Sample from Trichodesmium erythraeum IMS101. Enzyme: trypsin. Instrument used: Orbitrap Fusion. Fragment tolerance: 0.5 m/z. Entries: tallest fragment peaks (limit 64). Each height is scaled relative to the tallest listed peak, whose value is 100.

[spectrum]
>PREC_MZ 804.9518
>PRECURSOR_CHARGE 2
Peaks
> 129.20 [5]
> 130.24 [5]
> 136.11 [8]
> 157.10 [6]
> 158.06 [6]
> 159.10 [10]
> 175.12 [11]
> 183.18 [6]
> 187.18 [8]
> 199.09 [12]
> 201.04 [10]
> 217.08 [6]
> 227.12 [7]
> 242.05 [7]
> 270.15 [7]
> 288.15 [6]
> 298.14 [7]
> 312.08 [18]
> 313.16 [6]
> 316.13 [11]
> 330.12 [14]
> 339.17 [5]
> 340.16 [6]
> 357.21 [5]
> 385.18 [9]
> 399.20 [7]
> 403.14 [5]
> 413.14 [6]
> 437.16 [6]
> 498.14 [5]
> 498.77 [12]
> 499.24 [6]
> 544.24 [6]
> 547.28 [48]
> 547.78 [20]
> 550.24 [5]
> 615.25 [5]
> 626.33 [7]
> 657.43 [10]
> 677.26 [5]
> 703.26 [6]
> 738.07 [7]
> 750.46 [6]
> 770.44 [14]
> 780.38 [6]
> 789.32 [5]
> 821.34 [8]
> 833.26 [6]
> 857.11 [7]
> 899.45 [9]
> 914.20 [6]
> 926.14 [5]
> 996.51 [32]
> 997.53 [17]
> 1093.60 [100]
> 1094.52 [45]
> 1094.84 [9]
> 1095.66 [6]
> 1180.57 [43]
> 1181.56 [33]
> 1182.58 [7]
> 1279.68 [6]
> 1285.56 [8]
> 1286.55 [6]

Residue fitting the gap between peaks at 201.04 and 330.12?
Observed difference: 129.08. Matching residue: glutamate (E). Residue mass: 129.04.

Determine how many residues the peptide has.
14 residues.

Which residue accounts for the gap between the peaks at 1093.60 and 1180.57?
Difference 86.97, in line with serine (S) (residue mass 87.03).

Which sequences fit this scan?
ISEVSPPEIIQQLR (confident)

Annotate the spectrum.
157.10	y1-H2O
175.12	y1
183.18	b2-H2O
201.04	b2
270.15	y2-H2O
288.15	y2
312.08	b3-H2O
330.12	b3
399.20	y3-NH3
498.14	b5-H2O
498.77	y8++
544.24	y4
547.28	y9++
657.43	y5
770.44	y6
821.34	b8-H2O
899.45	y7
996.51	y8
997.53	y8 isotope
1093.60	y9
1094.52	y9 isotope
1180.57	y10
1181.56	y10 isotope
1279.68	y11

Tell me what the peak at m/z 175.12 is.
The identity of the m/z 175.12 peak is y1: the last residue (R), charge 1+.

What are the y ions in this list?
y1, y2, y4, y5, y6, y7, y8, y9, y10 and y11.

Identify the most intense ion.
At m/z 1093.60 the ion is y9, which denotes the last 9 residues (PPEIIQQLR), charge 1+.